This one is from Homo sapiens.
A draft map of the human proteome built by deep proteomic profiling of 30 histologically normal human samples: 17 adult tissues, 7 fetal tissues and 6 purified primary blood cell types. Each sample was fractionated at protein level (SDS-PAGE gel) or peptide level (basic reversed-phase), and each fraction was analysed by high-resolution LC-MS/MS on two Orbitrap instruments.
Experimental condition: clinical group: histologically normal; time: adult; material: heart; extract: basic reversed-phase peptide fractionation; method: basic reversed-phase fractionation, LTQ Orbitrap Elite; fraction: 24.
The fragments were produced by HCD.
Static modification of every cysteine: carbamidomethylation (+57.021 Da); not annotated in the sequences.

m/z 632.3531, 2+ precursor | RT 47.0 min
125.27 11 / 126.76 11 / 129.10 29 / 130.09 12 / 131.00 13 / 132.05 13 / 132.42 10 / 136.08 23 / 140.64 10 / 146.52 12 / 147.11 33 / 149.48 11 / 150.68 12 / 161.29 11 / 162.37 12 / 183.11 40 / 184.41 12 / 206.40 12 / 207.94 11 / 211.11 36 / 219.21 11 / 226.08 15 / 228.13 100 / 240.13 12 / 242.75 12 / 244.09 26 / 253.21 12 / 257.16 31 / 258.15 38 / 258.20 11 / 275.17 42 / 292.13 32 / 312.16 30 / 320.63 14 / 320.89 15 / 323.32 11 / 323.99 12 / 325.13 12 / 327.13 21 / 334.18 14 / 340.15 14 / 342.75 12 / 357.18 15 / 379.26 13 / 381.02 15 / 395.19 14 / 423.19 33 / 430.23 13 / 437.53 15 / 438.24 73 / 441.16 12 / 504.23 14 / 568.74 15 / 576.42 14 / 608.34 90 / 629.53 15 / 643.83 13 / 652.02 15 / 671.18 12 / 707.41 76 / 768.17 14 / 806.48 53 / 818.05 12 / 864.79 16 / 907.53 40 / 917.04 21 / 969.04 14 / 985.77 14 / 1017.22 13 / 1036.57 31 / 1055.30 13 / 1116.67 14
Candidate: LNETVVGLYQK (0.99)
Molecular formula: C57H94N14O18
Theoretical neutral mass: 1262.6871 Da
Mass error: +3.6 ppm
Neutral mass: 1262.692 Da
Peak assignments:
129.10 y1-H2O+
130.09 y1-NH3+
136.08 imm Y
147.11 y1+
211.11 b2-NH3+
226.08 int. NE-H2O
228.13 b2+
244.09 int. NE
257.16 y2-H2O+
258.15 y2-NH3+
275.17 y2+
292.13 int. YQ
334.18 int. GLY
340.15 b3-NH3+
357.18 b3+
438.24 y3+
608.34 y5+
707.41 y6+
806.48 y7+
907.53 y8+
1036.57 y9+